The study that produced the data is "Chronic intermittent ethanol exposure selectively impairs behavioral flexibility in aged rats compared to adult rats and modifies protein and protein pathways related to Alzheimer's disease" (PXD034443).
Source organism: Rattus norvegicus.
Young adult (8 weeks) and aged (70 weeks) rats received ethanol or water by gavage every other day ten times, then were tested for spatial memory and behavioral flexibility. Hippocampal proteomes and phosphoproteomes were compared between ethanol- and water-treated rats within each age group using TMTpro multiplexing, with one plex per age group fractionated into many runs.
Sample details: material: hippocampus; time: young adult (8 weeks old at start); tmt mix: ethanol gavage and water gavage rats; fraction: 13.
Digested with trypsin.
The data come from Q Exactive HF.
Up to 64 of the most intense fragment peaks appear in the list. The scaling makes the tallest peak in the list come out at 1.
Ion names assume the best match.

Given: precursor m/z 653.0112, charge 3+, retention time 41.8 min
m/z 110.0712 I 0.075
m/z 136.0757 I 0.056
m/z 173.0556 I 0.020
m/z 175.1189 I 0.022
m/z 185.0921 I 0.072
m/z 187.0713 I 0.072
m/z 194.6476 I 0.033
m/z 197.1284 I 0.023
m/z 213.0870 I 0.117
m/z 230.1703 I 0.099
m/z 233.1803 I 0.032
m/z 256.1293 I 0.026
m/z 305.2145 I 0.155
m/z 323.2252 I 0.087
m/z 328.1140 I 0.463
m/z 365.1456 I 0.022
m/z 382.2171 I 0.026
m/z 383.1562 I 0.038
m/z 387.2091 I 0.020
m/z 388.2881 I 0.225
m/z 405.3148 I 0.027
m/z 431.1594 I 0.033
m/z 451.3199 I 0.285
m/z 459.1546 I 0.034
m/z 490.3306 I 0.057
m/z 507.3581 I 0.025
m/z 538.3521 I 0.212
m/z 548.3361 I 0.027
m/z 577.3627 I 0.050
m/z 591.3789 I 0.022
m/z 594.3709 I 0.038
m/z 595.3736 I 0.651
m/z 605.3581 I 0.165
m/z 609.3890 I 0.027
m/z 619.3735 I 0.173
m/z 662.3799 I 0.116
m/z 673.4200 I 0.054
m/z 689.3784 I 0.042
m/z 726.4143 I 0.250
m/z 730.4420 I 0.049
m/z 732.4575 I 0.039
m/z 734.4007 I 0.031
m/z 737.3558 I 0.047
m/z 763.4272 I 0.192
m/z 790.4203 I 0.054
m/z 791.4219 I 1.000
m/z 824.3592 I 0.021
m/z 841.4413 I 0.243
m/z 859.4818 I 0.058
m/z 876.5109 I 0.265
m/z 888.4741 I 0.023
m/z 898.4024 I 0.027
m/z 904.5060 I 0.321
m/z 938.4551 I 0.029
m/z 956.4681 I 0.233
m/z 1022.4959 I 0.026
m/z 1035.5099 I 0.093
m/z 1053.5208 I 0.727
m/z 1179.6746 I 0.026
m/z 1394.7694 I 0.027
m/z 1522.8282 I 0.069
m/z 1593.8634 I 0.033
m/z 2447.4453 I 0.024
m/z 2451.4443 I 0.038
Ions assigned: y1 (451.3199), y2 (538.3521), y3 (595.3736), y4 (726.4143), y5 (841.4413), y6 (956.4681), y7 (1053.5208), b2 (173.0556), b3 (605.3581), b4 (662.3799), b5 (791.4219), b6 (904.5060), y6-H2O (938.4551), y7-H2O (1035.5099), b5-H2O++ (387.2091), a3 (577.3627), a5 (763.4272), a6 (876.5109), int. PD-CO (185.0921), int. GE (187.0713), int. PD (213.0870), int. PDD (328.1140), int. PDDM (459.1546), int. K[TMTpro]G (490.3306), int. DK[TMTpro] (548.3361), int. K[TMTpro]GE (619.3735), int. K[TMTpro]GEI (732.4575), int. DK[TMTpro]GE (734.4007), intact tag (305.2145)
Best candidate: GDK[TMTpro]GEIPDDMGSK[TMTpro]
Posterior probability: 99%
Formula: C70[13C]14H139N17[15N]4O29S | Precursor mass error: -0.1 ppm | Precursor neutral mass: 1956.012 Da